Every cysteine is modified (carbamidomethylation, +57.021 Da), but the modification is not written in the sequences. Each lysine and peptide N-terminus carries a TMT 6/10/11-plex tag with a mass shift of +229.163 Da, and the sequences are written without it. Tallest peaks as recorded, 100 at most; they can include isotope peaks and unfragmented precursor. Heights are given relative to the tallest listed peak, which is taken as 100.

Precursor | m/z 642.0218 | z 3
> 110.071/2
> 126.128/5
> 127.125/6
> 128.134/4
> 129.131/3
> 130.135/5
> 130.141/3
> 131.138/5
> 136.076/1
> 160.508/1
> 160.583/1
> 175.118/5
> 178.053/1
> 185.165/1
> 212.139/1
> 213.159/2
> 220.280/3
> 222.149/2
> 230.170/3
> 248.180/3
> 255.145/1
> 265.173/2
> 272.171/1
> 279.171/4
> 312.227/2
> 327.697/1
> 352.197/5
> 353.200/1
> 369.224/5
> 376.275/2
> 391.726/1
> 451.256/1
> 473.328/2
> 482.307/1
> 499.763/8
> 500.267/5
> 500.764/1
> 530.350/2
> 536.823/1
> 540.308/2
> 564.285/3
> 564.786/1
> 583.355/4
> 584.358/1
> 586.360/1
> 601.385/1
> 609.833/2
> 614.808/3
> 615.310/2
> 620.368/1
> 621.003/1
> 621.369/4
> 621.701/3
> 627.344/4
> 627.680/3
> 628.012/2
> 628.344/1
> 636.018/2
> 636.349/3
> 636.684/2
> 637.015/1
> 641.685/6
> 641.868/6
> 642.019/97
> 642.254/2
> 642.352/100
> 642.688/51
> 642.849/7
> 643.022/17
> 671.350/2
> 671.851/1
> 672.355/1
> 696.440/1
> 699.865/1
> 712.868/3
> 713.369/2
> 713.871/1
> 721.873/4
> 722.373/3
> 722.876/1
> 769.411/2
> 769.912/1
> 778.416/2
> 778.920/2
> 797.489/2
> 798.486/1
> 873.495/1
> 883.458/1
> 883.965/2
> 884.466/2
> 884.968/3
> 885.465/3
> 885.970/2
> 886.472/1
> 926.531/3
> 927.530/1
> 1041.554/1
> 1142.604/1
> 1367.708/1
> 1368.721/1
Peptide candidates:
1) GRNPQTDETITLPPR: very strong
PTMs: only the fixed ones
Calculated monoisotopic mass: 1923.0377 Da
Mass error: +3.1 ppm
Matched intensity: 82%
Organism: Oceanidesulfovibrio marinus
Assigned peaks:
126.128,reporter
127.125,reporter
128.134,reporter
129.131,reporter
130.135,reporter
130.141,reporter
131.138,reporter
175.118,y(1)
222.149,b(2)^2+
230.170,cleaved tag
255.145,y(2)-NH3
272.171,y(2)
279.171,b(3)^2+
327.697,b(4)^2+
352.197,y(3)-NH3
353.200,y(3)-NH3 iso1
369.224,y(3)
391.726,b(5)^2+
482.307,y(4)
499.763,b(7)^2+
500.267,b(7)^2+ iso1
540.308,b(3)-NH3
564.285,b(8)^2+
564.786,b(8)^2+ iso1
583.355,y(5)
584.358,y(5) iso1
614.808,b(9)^2+
615.310,b(9)^2+ iso1
636.018,parent-H2O^3+
636.349,parent-NH3^3+
636.684,parent-NH3^3+ iso1
637.015,parent-NH3^3+ iso2
642.019,parent^3+
642.352,parent^3+ iso1
642.688,parent^3+ iso2
643.022,parent^3+ iso3
671.350,b(10)^2+
671.851,b(10)^2+ iso1
672.355,b(10)^2+ iso2
696.440,y(6)
712.868,b(11)-H2O^2+
713.369,b(11)-H2O^2+ iso1
713.871,b(11)-H2O^2+ iso2
721.873,b(11)^2+
722.373,b(11)^2+ iso1
722.876,b(11)^2+ iso2
769.411,b(12)-H2O^2+
769.912,b(12)-H2O^2+ iso1
778.416,b(12)^2+
778.920,b(12)^2+ iso1
797.489,y(7)
798.486,y(7) iso1
926.531,y(8)
927.530,y(8) iso1
1041.554,y(9)
1142.604,y(10)
1367.708,y(12)
1368.721,y(12) iso1

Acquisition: Sample origin: Oceanidesulfovibrio marinus. Experimental condition: run type: fraction series; strain: CS1; material: cells. The proteins underwent trypsin digestion. Instrument = Q Exactive Plus; fragmentation = HCD.